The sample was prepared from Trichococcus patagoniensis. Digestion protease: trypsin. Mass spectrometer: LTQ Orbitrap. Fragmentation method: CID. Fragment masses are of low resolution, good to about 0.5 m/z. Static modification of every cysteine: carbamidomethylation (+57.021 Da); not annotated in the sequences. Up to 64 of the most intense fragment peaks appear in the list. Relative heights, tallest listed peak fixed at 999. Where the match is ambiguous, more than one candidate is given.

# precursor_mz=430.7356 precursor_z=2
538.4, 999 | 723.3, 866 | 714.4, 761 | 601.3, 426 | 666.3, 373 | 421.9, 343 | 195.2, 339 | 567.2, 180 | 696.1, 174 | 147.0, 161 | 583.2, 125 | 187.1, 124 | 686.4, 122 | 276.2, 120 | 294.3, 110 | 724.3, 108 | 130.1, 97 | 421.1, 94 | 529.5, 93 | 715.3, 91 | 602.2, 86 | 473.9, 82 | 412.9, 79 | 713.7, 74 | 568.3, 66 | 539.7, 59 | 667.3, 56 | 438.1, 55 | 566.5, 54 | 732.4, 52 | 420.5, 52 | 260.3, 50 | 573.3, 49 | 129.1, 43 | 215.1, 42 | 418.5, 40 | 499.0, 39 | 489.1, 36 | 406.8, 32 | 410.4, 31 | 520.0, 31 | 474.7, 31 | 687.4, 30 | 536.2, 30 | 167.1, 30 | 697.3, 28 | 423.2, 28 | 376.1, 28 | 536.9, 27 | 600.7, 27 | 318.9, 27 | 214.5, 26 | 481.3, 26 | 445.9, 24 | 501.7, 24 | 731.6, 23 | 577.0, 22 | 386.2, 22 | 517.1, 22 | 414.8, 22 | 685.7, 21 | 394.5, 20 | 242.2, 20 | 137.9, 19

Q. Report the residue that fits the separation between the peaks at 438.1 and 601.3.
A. A difference of 163.2 is observed; it matches tyrosine (Y), residue mass 163.1.

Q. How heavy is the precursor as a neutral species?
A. Mass (neutral) 859.457 Da, computed as (m/z − 1.00728) × 2.

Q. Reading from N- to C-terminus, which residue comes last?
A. The residue is lysine (K).

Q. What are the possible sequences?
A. HGVGSYLK - 99%

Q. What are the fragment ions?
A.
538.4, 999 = ? | 723.3, 866 = y7 | 714.4, 761 = b7 | 601.3, 426 = b6 | 666.3, 373 = y6 | 421.9, 343 = parent-H2O^2 | 195.2, 339 = b2 | 567.2, 180 = y5 | 696.1, 174 = ? | 147.0, 161 = y1 | 583.2, 125 = b6-H2O | 187.1, 124 = ? | 686.4, 122 = a7 | 276.2, 120 = b3-H2O | 294.3, 110 = b3 | 724.3, 108 = y7 iso1 | 130.1, 97 = y1-NH3 | 421.1, 94 = ? | 529.5, 93 = ? | 715.3, 91 = b7 iso1 | 602.2, 86 = b6 iso1 | 473.9, 82 = ? | 412.9, 79 = ? | 713.7, 74 = ? | 568.3, 66 = y5 iso1 | 539.7, 59 = ? | 667.3, 56 = y6 iso1 | 438.1, 55 = b5 | 566.5, 54 = ? | 732.4, 52 = ? | 420.5, 52 = ? | 260.3, 50 = y2 | 573.3, 49 = ? | 129.1, 43 = y1-H2O | 215.1, 42 = ? | 418.5, 40 = ? | 499.0, 39 = ? | 489.1, 36 = ? | 406.8, 32 = ? | 410.4, 31 = ? | 520.0, 31 = ? | 474.7, 31 = ? | 687.4, 30 = ? | 536.2, 30 = ? | 167.1, 30 = a2 | 697.3, 28 = ? | 423.2, 28 = y3 | 376.1, 28 = ? | 536.9, 27 = ? | 600.7, 27 = ? | 318.9, 27 = ? | 214.5, 26 = ? | 481.3, 26 = ? | 445.9, 24 = ? | 501.7, 24 = ? | 731.6, 23 = ? | 577.0, 22 = ? | 386.2, 22 = ? | 517.1, 22 = ? | 414.8, 22 = ? | 685.7, 21 = ? | 394.5, 20 = ? | 242.2, 20 = y2-H2O | 137.9, 19 = ?

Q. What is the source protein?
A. Amidohydrolase (C8U37_10158, A0A2T5IQY2), residues 340 to 347.